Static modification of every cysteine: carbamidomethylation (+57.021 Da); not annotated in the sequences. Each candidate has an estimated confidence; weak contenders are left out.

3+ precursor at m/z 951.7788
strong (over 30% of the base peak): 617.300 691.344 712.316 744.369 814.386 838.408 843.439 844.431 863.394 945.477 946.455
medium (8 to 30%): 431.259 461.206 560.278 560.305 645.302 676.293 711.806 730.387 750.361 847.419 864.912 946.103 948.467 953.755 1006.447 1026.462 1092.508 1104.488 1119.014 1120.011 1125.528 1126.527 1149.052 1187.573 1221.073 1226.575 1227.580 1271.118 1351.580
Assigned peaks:
431.259 y4+
560.305 y5+
691.344 y6+
838.408 y7+
814.386 y14++
864.912 y15++
863.394 b8+
1026.462 b9+
1125.528 b10+
1226.575 b11+
946.103 precursor-NH3+++
461.206 int(PFTD)
1126.527 b10+ 13C
1227.580 b11+ 13C
Best candidate: MFPTTGDLYVTPFTDESLFMEQVGK [good, 90%]
Chemical formula: C130H193N27O41S2; Theoretical neutral mass: 2852.3289 Da; Error: -5.0 ppm; Share of listed intensity explained: 31%; Bond coverage: 8 of 24; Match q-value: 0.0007; Residues the ladder does not order: M1-L8, P12-L18, Q22-K25

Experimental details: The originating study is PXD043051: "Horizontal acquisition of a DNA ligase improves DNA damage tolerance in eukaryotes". The sample comes from Adineta vaga. Recorded for this sample: material: whole animal soluble protein extract. Peptides were produced with trypsin as the protease. The instrument in this experiment was timsTOF Pro.